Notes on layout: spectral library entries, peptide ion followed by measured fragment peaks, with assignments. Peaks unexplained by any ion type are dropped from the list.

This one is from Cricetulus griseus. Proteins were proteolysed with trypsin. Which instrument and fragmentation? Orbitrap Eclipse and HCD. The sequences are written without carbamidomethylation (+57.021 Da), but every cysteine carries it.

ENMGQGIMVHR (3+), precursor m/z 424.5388
143.1182[13] internal GI-28
158.0928[3] y1-17
171.1133[4] internal GI
175.1194[27] y1
186.0878[13] internal GQ
206.1273[3] y3^2+
226.0829[20] b2-18
243.1095[9] internal GQG
244.0935[9] b2
271.6479[15] y4^2+
294.1679[3] y2-18
295.1522[6] y2-17
312.1787[38] y2
317.1288[3] internal MGQ
356.7010[13] y6^2+
357.1239[8] b3-18
411.2476[49] y3
412.2185[20] y7-17^2+
414.1453[5] b4-18
420.7304[3] y7^2+
440.7279[7] y8-17^2+
449.2412[15] y8^2+
514.7617[5] y9^2+
525.2616[4] y4-17
542.2884[100] y4
599.2260[4] b6-18
600.2131[3] b6-17
617.2369[3] b6
655.3724[11] y5
712.3936[52] y6
840.4521[3] y7
880.4479[3] y8-17
897.4739[10] y8
Est. probability: 99%